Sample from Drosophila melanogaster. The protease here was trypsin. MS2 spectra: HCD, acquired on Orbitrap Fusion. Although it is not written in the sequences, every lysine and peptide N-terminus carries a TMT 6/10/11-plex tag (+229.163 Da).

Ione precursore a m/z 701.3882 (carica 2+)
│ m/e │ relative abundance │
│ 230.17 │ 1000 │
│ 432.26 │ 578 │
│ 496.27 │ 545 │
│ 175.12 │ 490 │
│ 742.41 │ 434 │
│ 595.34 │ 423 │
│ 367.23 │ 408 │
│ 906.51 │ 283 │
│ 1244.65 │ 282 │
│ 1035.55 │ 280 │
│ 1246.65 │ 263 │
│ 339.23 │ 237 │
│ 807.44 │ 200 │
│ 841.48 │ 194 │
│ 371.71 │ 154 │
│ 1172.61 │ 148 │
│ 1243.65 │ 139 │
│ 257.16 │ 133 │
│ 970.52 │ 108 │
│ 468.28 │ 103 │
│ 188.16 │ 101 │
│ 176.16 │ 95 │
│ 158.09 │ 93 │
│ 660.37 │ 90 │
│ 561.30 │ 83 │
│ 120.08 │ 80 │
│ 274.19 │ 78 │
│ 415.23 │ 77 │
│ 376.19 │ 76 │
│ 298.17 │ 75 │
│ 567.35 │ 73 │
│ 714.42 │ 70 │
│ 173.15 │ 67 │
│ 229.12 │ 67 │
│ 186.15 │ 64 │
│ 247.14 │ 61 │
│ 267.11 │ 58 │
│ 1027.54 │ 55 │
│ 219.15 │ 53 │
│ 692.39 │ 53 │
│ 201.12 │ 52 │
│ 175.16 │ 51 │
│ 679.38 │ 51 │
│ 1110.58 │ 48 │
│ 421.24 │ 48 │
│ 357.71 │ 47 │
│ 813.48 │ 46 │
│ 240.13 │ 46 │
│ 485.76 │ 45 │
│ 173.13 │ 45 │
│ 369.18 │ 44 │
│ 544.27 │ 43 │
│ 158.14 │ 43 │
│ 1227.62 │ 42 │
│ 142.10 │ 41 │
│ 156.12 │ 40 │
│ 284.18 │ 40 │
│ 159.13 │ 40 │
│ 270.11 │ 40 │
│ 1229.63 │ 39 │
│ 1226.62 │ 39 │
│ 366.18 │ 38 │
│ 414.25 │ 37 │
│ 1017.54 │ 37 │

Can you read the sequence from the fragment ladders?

At charge 2+, a precursor m/z of 701.3882 gives a neutral mass of 1400.762 Da.

Take water plus a proton (19.018) as the start and read the y series from the C-terminus:
y1 175.12: +156.10 = R
y2 274.19: +99.07 = V
y4 432.26: +158.07 = a gap, perhaps A + S, or G + T
y5 561.30: +129.04 = E
y6 660.37: +99.07 = V
y7 807.44: +147.07 = F
y8 906.51: +99.07 = V
y9 1035.55: +129.04 = E
Between the last y ion and the whole peptide (MH+): 366.22 = H with the terminal +229.16

b-ion ladder, read starting at the N-terminus, from a single proton (1.007):
b1 367.23: +366.22 = H with the terminal +229.16
b2 496.27: +129.04 = E
b3 595.34: +99.07 = V
b4 742.41: +147.07 = F
b5 841.48: +99.07 = V
b6 970.52: +129.04 = E
b7 1027.54: +57.02 = G
From the last b ion up to MH+ less water: 356.22 = a stretch of undetermined residues

Joining the ladders at b 1027.54 and y 274.19: 101.05 = T

We match the spectrum to HEVFVEGTVR, calculated mass 1400.762 Da.

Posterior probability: 99%
Peaks accounted for:
m/z 120.08: immonium F
m/z 158.09: y1-NH3
m/z 173.13: internal-TV-CO
m/z 175.12: y1
m/z 201.12: internal-TV
m/z 219.15: internal-VF-CO
m/z 229.12: internal-EV
m/z 230.17: cleaved tag
m/z 247.14: internal-VF
m/z 257.16: y2-NH3
m/z 274.19: y2
m/z 339.23: a1
m/z 367.23: b1
m/z 376.19: internal-EVF
m/z 414.25: y4-H2O
m/z 415.23: y4-NH3
m/z 421.24: b5^2+
m/z 432.26: y4
m/z 468.28: a2
m/z 485.76: b6^2+
m/z 496.27: b2
m/z 544.27: y5-NH3
m/z 561.30: y5
m/z 567.35: a3
m/z 595.34: b3
m/z 660.37: y6
m/z 692.39: precursor-H2O^2+
m/z 714.42: a4
m/z 742.41: b4
m/z 807.44: y7
m/z 813.48: a5
m/z 841.48: b5
m/z 906.51: y8
m/z 970.52: b6
m/z 1017.54: y9-H2O
m/z 1027.54: b7
m/z 1035.55: y9
m/z 1110.58: b8-H2O